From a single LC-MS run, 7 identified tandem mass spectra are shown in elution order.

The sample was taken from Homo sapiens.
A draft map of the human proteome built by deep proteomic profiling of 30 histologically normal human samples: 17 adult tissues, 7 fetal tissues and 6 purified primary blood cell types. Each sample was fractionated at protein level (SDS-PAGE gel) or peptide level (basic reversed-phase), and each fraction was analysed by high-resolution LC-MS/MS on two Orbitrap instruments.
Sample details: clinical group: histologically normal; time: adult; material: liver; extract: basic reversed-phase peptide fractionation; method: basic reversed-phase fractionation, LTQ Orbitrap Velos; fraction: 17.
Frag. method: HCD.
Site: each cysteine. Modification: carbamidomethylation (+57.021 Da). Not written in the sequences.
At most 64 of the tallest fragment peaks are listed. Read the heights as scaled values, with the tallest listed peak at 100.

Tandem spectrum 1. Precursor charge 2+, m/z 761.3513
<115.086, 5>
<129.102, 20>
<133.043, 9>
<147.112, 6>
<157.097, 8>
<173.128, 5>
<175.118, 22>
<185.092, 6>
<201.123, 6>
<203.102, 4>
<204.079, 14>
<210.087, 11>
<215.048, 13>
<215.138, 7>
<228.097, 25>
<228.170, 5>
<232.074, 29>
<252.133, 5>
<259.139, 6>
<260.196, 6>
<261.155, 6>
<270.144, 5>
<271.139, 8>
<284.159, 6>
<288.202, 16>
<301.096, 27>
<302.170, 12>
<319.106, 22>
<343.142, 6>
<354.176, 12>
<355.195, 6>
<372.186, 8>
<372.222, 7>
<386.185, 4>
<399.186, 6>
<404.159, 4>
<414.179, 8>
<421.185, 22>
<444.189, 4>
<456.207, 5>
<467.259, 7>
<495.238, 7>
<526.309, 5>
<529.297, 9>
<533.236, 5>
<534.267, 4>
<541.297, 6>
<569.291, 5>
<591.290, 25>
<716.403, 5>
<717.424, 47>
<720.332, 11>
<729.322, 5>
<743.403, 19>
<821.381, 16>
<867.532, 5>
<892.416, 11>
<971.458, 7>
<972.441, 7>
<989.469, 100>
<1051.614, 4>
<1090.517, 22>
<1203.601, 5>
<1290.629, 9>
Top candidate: ACSLTPATEGLCNK
Confidence in the match: high, 99%
Modified residues: only the fixed ones; Molecular formula: C61H104N18O23S2; Source protein: Glyoxylate reductase/hydroxypyruvate reductase (GRHPR, Q9UBQ7); Protein's organism: Homo sapiens; Precursor neutral mass: 1520.688 Da
Peak labels: {"989.47": "y9", "232.07": "b2", "301.10": "b3-H2O", "591.29": "y5", "421.19": "y3", "319.11": "b3", "1090.52": "y10", "129.10": "y1-H2O", "821.38": "y7", "204.08": "a2", "302.17": "internal-SLT", "892.42": "y8", "720.33": "y6", "1290.63": "y12", "133.04": "imm(C(cam))", "414.18": "b4-H2O", "215.14": "internal-LT", "972.44": "y9-NH3", "495.24": "y9++", "971.46": "y9-H2O", "399.19": "internal-PATE", "147.11": "y1", "261.16": "y2", "284.16": "internal-SLT-H2O", "201.12": "internal-SL", "270.14": "internal-TPA", "456.21": "internal-PATEG", "569.29": "internal-PATEGL", "1203.60": "y11", "533.24": "b5", "252.13": "internal-TPA-H2O", "173.13": "internal-SL-CO", "404.16": "y3-NH3", "534.27": "y4"}

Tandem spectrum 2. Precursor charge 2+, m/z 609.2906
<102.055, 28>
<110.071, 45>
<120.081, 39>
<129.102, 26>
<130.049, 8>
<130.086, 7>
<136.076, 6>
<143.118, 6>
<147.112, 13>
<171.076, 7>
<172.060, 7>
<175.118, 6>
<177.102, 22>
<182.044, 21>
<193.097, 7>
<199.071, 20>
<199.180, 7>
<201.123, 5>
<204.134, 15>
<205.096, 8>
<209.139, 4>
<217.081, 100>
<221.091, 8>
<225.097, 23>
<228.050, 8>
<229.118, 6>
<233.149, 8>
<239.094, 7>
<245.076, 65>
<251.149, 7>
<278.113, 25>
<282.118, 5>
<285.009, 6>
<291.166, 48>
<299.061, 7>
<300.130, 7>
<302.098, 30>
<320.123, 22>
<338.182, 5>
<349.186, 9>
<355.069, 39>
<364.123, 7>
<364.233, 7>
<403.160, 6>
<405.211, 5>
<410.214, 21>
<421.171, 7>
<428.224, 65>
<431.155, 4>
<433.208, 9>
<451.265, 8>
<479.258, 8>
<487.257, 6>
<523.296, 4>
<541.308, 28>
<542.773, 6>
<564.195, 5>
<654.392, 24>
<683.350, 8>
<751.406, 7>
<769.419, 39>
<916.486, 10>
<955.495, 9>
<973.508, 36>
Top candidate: N(deam)EGFDLLHSGK
Confidence in the match: high, 99%
Modified residues: deamidation on N1; Molecular formula: C53H80N14O19; Precursor neutral mass: 1216.567 Da
Peak labels: {"217.08": "a2", "245.08": "b2", "428.22": "y4", "291.17": "y3", "110.07": "imm(H)", "769.42": "y7", "120.08": "imm(F)", "973.51": "y9", "302.10": "b3", "541.31": "y5", "102.06": "imm(E)", "129.10": "y1-H2O", "654.39": "y6", "225.10": "internal-HS", "177.10": "internal-GF-CO", "320.12": "internal-GFD", "410.21": "y4-H2O", "204.13": "y2", "147.11": "y1", "916.49": "y8", "955.50": "y9-H2O", "433.21": "internal-GFDL", "479.26": "internal-DLLH", "228.05": "b2-NH3", "451.27": "internal-LLHS", "205.10": "internal-GF", "130.09": "y1-NH3", "364.23": "internal-LLH", "751.41": "y7-H2O", "251.15": "internal-LH", "542.77": "y10-H2O++", "229.12": "internal-DL", "487.26": "y9++", "282.12": "internal-HSG", "201.12": "internal-DL-CO", "564.20": "b5", "338.18": "internal-LHS", "431.16": "b4-H2O", "523.30": "y5-H2O"}

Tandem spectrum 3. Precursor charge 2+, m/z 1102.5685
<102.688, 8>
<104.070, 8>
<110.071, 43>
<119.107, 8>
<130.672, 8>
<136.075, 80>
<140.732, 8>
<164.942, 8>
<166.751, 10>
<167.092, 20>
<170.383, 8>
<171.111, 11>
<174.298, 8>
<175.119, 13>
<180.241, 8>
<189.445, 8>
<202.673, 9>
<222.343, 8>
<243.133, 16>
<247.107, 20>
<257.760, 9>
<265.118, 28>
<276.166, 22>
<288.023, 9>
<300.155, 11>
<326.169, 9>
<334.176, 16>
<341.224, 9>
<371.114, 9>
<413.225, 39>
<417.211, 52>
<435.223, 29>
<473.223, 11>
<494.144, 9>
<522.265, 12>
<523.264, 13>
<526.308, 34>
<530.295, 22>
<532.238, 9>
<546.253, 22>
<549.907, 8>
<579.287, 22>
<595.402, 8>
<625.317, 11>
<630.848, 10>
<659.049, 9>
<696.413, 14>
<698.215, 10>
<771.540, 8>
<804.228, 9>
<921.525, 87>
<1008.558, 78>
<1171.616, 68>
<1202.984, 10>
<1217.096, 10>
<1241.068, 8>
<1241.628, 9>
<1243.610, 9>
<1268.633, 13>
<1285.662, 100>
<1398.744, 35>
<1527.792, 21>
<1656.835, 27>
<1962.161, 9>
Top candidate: GLYTIEELNYSPQGILHTR
Confidence in the match: high, 99%
Modified residues: none; Molecular formula: C99H154N26O31; Source protein: Aldehyde oxidase (AOX1, Q06278); Protein's organism: Homo sapiens; Precursor neutral mass: 2203.122 Da
Peak labels: {"1285.66": "y11", "921.53": "y8", "136.08": "imm(Y)", "1008.56": "y9", "1171.62": "y10", "417.21": "b4-H2O", "110.07": "imm(H)", "413.23": "y3", "1398.74": "y12", "526.31": "y4", "435.22": "b4", "265.12": "internal-YT", "1656.84": "y14", "530.30": "b5-H2O", "276.17": "y2", "1527.79": "y13", "247.11": "internal-YT-H2O", "334.18": "b3", "243.13": "internal-IE", "696.41": "y6", "1268.63": "y11-NH3", "175.12": "y1", "473.22": "internal-TIEE", "171.11": "b2"}

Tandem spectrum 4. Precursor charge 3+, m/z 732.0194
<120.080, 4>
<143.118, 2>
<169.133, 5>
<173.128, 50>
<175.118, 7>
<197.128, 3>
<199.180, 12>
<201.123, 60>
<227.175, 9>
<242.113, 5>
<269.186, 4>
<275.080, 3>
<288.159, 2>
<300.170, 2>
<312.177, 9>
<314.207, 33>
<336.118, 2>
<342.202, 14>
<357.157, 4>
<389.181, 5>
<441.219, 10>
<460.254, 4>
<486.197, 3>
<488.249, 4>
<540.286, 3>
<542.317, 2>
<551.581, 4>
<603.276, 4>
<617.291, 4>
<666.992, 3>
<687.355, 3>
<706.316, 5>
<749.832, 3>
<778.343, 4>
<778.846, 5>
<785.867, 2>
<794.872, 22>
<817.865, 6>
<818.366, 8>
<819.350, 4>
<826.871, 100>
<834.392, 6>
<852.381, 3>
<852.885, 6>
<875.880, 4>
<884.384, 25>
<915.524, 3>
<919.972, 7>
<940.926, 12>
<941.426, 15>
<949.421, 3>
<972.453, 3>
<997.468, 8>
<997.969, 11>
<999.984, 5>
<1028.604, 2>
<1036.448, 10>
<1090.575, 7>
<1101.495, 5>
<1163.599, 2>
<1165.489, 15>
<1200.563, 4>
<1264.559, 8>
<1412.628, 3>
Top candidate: SLLLDPGSFVESDM(ox)FVEHR
Confidence in the match: high, 99%
Modified residues: oxidation on M14; Molecular formula: C97H148N24O32S; Source protein: Propionyl-CoA carboxylase beta chain, mitochondrial (PCCB, P05166); Protein's organism: Homo sapiens; Precursor neutral mass: 2193.036 Da
Peak labels: {"826.87": "y14++", "201.12": "b2", "173.13": "a2", "314.21": "b3", "884.38": "y15++", "794.87": "y14-CH4SO++", "1165.49": "y9", "941.43": "y16++ isotope", "342.20": "internal-LLD", "199.18": "internal-LL-CO", "940.93": "y16++", "997.97": "y17++ isotope", "441.22": "y3", "1036.45": "y8", "312.18": "y2", "227.18": "internal-LL", "997.47": "y17++", "818.37": "y14-H2O++ isotope", "1264.56": "y10", "175.12": "y1", "852.89": "y15-CH4SO++ isotope", "817.87": "y14-H2O++", "834.39": "y6", "1101.50": "y9-CH4SO", "706.32": "y11++", "389.18": "internal-PGSF", "778.85": "y13++ isotope", "242.11": "internal-PGS", "120.08": "imm(F)", "488.25": "internal-PGSFV", "617.29": "internal-PGSFVE", "778.34": "y13++", "1200.56": "y10-CH4SO", "540.29": "y4", "852.38": "y15-CH4SO++", "687.36": "y5", "972.45": "y8-CH4SO", "749.83": "y12++", "949.42": "y7", "542.32": "b5"}

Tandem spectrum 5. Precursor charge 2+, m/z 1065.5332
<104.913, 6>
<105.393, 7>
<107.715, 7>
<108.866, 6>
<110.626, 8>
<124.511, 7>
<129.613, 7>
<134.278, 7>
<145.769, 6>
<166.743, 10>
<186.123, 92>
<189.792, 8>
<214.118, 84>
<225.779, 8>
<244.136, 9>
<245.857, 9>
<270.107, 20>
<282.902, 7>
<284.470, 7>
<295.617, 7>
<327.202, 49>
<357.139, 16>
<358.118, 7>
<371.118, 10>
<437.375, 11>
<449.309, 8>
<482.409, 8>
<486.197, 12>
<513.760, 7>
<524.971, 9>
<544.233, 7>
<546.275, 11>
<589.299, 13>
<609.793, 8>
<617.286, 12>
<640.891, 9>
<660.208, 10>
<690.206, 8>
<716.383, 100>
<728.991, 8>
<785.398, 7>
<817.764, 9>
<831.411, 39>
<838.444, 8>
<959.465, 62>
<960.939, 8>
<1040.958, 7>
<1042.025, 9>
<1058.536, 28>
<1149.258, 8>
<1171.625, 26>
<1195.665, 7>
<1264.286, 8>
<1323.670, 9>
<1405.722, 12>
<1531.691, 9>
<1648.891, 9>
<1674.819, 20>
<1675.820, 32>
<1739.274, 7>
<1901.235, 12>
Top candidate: NVLEPGDSFLVGAN(deam)GIWGQR
Confidence in the match: fairly high, 90%
Modified residues: deamidation on N14; Molecular formula: C95H144N26O30; Source protein: Alanine--glyoxylate aminotransferase (AGXT, P21549); Protein's organism: Homo sapiens; Precursor neutral mass: 2129.052 Da
Peak labels: {"716.38": "y6", "186.12": "a2", "214.12": "b2", "327.20": "b3", "831.41": "y7", "1675.82": "y16 isotope", "1058.54": "y10", "1171.63": "y11", "1674.82": "y16", "270.11": "internal-PGD", "357.14": "internal-PGDS", "1405.72": "y13", "546.28": "y4"}

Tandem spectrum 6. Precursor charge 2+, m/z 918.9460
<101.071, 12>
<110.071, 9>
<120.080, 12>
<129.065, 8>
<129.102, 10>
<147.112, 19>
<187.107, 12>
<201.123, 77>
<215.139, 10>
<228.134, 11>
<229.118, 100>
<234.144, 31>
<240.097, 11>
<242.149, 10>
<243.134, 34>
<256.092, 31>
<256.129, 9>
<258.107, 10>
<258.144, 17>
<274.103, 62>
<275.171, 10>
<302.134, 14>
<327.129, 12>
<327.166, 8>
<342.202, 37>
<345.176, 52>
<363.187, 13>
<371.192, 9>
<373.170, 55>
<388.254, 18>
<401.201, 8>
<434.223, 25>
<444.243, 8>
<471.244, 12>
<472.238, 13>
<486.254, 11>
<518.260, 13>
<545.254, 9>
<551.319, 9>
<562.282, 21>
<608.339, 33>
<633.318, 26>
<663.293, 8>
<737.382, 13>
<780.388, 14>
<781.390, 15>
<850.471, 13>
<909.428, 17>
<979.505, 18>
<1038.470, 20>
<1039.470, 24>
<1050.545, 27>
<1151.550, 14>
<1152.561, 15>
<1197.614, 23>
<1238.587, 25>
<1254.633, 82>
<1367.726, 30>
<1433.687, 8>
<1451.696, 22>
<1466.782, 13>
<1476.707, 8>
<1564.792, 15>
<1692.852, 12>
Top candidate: DLLEQSLEEFAQAESK
Confidence in the match: high, 99%
Modified residues: none; Molecular formula: C79H125N19O31; Source protein: 2-aminomuconic semialdehyde dehydrogenase (ALDH8A1, Q9H2A2); Protein's organism: Homo sapiens; Precursor neutral mass: 1835.877 Da
Peak labels: {"229.12": "b2", "201.12": "a2", "345.18": "y3-H2O", "342.20": "b3", "234.14": "y2", "633.32": "y6", "1238.59": "y11", "434.22": "y4", "1039.47": "y9 isotope", "562.28": "y5", "1038.47": "y9", "147.11": "y1", "909.43": "y8", "1152.56": "y10 isotope", "1151.55": "y10", "780.39": "y7", "363.19": "y3", "120.08": "imm(F)", "101.07": "imm(Q)", "471.24": "b4", "129.10": "y1-H2O", "371.19": "internal-LEQ", "545.25": "y5-NH3"}

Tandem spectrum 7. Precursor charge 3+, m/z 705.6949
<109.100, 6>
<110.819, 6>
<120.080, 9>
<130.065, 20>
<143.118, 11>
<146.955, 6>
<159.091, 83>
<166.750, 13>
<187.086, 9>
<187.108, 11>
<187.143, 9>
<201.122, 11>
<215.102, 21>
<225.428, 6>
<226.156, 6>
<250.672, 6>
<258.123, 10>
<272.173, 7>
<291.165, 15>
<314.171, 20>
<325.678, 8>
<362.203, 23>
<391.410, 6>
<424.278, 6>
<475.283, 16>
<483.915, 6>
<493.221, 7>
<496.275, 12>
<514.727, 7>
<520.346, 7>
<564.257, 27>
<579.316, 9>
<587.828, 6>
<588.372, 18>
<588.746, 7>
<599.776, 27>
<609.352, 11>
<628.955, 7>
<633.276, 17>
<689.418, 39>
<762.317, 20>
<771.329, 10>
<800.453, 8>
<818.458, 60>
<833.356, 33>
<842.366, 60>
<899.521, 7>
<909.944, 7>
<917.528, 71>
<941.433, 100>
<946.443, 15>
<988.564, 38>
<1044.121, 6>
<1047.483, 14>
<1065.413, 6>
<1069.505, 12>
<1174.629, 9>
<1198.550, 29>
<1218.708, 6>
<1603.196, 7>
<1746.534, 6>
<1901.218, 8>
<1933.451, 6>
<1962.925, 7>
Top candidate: FEHVEEAVWAVETLIASGK
Confidence in the match: high, 99%
Modified residues: none; Molecular formula: C97H147N23O30; Source protein: Betaine--homocysteine S-methyltransferase 1 (BHMT, Q93088); Protein's organism: Homo sapiens; Precursor neutral mass: 2114.063 Da
Peak labels: {"941.43": "b8", "159.09": "imm(W)", "917.53": "y9", "818.46": "y8", "842.37": "b7", "689.42": "y7", "988.56": "y10", "1198.55": "b10", "599.78": "b10++", "564.26": "b9++", "362.20": "y4", "588.37": "y6", "475.28": "y5", "291.17": "y3", "187.11": "y2-NH3", "258.12": "internal-WA", "771.33": "b6", "120.08": "imm(F)", "579.32": "y11-NH3++", "800.45": "y8-H2O", "899.52": "y9-H2O", "587.83": "y11++"}